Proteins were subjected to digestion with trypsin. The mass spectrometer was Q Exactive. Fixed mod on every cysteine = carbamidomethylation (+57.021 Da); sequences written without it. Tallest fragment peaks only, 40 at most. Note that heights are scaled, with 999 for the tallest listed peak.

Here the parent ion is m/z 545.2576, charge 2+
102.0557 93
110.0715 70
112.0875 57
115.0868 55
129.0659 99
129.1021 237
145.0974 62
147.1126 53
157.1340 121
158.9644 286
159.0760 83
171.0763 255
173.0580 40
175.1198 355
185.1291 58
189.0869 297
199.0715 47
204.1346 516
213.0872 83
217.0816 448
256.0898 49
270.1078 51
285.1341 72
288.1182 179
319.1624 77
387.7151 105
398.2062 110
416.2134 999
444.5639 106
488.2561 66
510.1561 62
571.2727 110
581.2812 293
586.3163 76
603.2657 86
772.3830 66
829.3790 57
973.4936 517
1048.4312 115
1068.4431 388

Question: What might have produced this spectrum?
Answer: TDTGEVAPDGK [firm]

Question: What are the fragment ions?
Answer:
147.11	y1+
204.13	y2+
319.16	y3+
416.21	y4+
586.32	y6+
772.38	y8+
217.08	b2+
603.27	b6+
129.10	y1-H2O+
398.21	y4-H2O+
199.07	b2-H2O+
189.09	a2+
159.08	int(TG)
213.09	int(PD)
270.11	int(PDG)
288.12	int(TGE)
102.06	imm. E